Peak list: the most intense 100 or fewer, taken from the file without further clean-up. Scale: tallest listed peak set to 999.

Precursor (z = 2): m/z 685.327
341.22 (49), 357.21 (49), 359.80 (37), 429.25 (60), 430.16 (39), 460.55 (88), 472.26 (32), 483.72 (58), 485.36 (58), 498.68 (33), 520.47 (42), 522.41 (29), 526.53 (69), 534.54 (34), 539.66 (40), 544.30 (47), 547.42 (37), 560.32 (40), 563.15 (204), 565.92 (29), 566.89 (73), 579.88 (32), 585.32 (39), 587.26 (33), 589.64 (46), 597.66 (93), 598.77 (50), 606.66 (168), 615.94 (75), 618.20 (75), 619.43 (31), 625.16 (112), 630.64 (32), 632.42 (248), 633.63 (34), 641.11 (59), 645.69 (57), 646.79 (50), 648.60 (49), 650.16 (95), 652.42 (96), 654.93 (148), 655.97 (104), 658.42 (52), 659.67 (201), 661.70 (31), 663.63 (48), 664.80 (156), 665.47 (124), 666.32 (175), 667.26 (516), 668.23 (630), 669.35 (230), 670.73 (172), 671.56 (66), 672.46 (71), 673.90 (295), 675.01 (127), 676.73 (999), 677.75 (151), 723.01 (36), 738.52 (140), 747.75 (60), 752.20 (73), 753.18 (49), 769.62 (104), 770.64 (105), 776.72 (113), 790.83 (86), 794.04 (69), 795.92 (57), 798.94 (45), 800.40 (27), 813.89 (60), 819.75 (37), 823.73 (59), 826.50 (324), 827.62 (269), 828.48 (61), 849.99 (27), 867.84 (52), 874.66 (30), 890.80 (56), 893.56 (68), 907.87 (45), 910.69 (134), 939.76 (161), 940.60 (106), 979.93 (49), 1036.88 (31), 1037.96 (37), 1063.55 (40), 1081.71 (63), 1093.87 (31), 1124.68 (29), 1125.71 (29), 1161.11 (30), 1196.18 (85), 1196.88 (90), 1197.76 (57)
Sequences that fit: {"GTSGQLGHGDAVDR": "secure"}
Calculated monoisotopic mass: 1368.6382 Da
Intensity explained: 24%
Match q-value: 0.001
Assignments: 563.15 is y11^2; 606.66 is y12^2; 632.42 is y6; 676.73 is parent-H2O^2; 738.52 is b8; 769.62 is y7; 826.50 is y8; 893.56 is b10-NH3; 910.69 is b10; 1124.68 is y11

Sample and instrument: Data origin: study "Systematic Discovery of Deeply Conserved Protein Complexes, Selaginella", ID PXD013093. Organism: Selaginella moellendorffii. Conditions of this sample: run type: fraction series; material: green tissue; extract: native protein extract, size exclusion chromatography; fraction: SEC fraction 23. For digestion, trypsin was used. Instrument for these spectra: Orbitrap Fusion Lumos. Fragment tolerance: 0.5 m/z.